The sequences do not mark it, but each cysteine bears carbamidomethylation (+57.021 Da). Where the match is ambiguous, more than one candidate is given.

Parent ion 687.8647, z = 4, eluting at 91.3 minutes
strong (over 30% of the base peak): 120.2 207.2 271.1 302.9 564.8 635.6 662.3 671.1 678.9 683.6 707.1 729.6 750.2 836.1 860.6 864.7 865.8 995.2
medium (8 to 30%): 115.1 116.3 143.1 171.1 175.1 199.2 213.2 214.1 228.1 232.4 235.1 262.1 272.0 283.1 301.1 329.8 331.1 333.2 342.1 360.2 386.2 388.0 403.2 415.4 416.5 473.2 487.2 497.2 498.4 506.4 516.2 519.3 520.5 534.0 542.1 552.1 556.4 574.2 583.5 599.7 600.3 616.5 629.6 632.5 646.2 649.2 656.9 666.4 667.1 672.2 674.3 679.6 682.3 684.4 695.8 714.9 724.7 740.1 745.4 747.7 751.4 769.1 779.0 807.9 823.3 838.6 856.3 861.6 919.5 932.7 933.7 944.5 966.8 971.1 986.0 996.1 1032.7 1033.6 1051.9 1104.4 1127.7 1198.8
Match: SFISVILGGFGGDSAAAAGGGQVETRPVK
How sure: 99%
Elemental formula: C121H194N34O39
Explained intensity: 32%
Taxon: Methylorubrum extorquens
Observed mass: 2747.430 Da
Ion assignments: 600.3 y5 | 729.6 y6 | 1127.7 y11 | 1198.8 y12 | 635.6 y13++ | 671.1 y14++ | 750.2 y16++ | 836.1 y18++ | 864.7 y19++ | 966.8 y21++ | 995.2 y22++ | 1051.9 y23++ | 235.1 b2 | 207.2 a2 | 683.6 p-H2O++++ | 120.2 immonium F

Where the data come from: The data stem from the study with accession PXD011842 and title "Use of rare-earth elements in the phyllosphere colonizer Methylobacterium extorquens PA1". The sample was obtained from Methylorubrum extorquens PA1. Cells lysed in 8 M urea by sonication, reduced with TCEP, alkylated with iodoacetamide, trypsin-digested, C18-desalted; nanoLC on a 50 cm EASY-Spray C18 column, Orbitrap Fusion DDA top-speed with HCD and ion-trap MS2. The sample: strain: PA1; material: bacterial cells; setting: in planta (Arabidopsis thaliana phyllosphere). The digestion used trypsin. Run on Orbitrap Fusion, fragmented with HCD. Fragment m/z values are accurate only to about 0.5.